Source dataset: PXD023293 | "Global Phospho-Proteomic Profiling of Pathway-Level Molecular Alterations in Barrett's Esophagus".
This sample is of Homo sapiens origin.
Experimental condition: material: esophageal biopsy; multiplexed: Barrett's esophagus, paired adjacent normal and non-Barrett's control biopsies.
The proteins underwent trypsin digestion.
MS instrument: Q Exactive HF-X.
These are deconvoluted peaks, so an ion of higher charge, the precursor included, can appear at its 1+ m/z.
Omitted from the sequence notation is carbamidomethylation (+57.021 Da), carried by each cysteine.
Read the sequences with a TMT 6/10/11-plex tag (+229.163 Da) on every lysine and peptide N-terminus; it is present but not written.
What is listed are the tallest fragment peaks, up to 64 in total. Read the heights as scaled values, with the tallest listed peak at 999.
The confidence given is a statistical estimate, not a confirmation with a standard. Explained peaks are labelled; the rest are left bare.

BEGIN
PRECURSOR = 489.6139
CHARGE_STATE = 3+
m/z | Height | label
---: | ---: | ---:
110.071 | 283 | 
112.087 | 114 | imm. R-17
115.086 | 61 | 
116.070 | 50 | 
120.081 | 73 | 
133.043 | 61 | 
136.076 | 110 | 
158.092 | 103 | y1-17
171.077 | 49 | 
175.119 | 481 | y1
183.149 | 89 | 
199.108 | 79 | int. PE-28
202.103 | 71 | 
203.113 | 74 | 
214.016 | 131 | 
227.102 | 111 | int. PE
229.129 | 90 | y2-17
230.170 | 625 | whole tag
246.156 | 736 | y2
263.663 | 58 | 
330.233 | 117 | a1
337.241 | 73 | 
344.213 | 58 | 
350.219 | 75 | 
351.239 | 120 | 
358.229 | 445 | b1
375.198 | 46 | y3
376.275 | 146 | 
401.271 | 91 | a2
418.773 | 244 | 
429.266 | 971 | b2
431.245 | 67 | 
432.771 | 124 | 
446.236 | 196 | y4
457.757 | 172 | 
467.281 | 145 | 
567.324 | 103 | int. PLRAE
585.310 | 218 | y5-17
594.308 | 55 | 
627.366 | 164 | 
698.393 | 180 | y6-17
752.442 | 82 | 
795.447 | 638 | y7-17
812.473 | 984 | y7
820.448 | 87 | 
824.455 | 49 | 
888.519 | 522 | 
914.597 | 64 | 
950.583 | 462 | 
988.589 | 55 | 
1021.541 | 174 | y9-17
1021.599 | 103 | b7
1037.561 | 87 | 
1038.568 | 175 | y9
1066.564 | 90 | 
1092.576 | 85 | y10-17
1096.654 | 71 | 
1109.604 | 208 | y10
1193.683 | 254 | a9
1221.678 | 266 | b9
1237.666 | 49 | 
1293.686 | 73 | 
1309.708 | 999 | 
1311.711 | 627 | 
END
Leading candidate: QAPEPLRAEAR 99%
Formula: C60[13C]4H108N19[15N]O19
Calculated monoisotopic mass: 1465.8204 Da
Precursor mass error: -0.4 ppm
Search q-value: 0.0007
Organism: Homo sapiens
Residues whose order the peaks leave open: P3-E4, P5-R7